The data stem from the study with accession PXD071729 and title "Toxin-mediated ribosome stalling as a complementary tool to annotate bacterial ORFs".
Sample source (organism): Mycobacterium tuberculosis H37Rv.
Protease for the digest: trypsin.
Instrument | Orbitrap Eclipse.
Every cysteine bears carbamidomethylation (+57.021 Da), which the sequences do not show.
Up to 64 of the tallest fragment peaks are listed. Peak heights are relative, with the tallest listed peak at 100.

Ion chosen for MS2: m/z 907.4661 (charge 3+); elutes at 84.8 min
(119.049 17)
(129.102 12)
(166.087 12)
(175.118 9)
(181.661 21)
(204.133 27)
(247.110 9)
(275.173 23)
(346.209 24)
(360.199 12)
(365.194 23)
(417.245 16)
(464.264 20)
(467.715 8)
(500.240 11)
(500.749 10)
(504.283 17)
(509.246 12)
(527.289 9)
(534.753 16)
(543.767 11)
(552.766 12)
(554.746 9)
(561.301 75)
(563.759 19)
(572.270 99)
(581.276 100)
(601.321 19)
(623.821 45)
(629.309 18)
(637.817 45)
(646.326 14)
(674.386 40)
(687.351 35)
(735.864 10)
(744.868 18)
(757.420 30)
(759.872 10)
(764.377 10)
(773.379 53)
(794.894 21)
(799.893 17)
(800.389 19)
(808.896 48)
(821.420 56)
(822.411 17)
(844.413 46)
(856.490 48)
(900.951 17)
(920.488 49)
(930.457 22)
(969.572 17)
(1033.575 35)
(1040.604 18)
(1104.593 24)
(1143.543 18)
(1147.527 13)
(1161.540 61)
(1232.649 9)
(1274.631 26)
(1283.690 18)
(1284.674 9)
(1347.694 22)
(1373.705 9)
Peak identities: 204.133 y2 +GK; 275.173 y3 +A; 346.209 y4 +A; 417.245 y5 +A; 504.283 y6 +S; 561.301 y7 +G; 674.386 y8 +I; 821.420 y9 +M[+15.9949]; 920.488 y10 +V; 1033.575 y11 +L; 1347.694 y15; 365.194 b3 +INH; 464.264 b4 +V; 601.321 b5 +H; 930.457 b9; 509.246 b10^2 +S; 552.766 b11^2 +S; 1161.540 b12 +G; 581.276 b12^2; 1274.631 b13 +I; 637.817 b13^2; 1373.705 b14 +V; 687.351 b14^2; 744.868 b15^2 +D; 773.379 b16^2 +G; 808.896 b17^2 +A; 844.413 b18^2 +A; 900.951 b19^2 +L; 129.102 y1-18; 757.420 y9-64; 856.490 y10-64; 969.572 y11-64; 500.240 b10-18^2; 543.767 b11-18^2; 1143.543 b12-18; 572.270 b12-18^2; 629.309 b13-17^2; 735.864 b15-18^2; 764.377 b16-18^2; 799.893 b17-18^2; 800.389 b17-17^2; 247.110 int(VM[+15.9949])
Candidates: {"INHVHTGGNSSGIVDGAALVM[+15.9949]IGSAAAGK": "very high, 99%"}
Modified residues: oxidation on M21; Calculated monoisotopic mass: 2719.3712 Da; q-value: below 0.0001; Source protein: Putative acyltransferase Rv0859 (fadA, O53871); Neutral mass: 2719.376 Da; Stretches of unproven order: I1-H3, T6-N9, G28-K29